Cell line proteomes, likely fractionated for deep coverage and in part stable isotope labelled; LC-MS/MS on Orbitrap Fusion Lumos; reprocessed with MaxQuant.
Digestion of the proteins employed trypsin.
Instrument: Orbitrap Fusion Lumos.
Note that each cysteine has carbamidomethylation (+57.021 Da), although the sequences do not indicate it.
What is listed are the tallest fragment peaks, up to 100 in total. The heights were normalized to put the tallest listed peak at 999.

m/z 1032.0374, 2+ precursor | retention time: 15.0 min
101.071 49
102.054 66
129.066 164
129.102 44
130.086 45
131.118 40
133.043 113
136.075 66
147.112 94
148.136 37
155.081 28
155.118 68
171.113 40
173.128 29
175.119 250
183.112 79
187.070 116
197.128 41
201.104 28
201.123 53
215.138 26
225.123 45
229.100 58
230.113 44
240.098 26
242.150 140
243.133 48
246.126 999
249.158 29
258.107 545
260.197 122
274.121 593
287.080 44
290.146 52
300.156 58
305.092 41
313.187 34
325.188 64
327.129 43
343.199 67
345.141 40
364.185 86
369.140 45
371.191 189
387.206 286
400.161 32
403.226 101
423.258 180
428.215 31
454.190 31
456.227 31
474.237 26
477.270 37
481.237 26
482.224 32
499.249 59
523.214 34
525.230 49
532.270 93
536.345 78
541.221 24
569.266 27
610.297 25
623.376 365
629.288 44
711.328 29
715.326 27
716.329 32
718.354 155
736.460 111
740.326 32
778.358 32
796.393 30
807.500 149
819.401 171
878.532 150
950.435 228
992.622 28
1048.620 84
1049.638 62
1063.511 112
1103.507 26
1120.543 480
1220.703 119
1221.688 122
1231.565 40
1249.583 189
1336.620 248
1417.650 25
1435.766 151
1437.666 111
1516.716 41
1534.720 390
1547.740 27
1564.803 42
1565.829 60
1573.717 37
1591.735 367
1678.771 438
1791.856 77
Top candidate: AGELQESQGDGLAAISLYLK, 0.99
Modified residues: none | Elemental formula: C90H147N23O32 | Error: +1.0 ppm | Intensity explained: 33% | Bonds covered: 16 of 19 | Neutral mass: 2062.060 Da | Stretches of unproven order: A1-G2, G9-D10, G11-L12
Fragment ions: [(101.071, "a2"), (102.054, "immonium E"), (129.066, "b2"), (129.102, "y1-H2O"), (130.086, "y1-NH3"), (136.075, "immonium Y"), (147.112, "y1"), (230.113, "a3"), (240.098, "b3-H2O"), (242.150, "internal GLA"), (258.107, "b3"), (260.197, "y2"), (300.156, "internal GEL"), (313.187, "internal GLAA"), (327.129, "internal QES-H2O"), (343.199, "a4"), (345.141, "internal QES"), (364.185, "internal SLY"), (371.191, "b4"), (423.258, "y3"), (428.215, "internal GELQ"), (477.270, "internal ISLY"), (481.237, "b5-H2O"), (482.224, "b5-NH3"), (499.249, "b5"), (536.345, "y4"), (623.376, "y5"), (715.326, "b7"), (736.460, "y6"), (807.500, "y7"), (878.532, "y8"), (1048.620, "y10"), (1220.703, "y12"), (1435.766, "y14"), (1564.803, "y15")]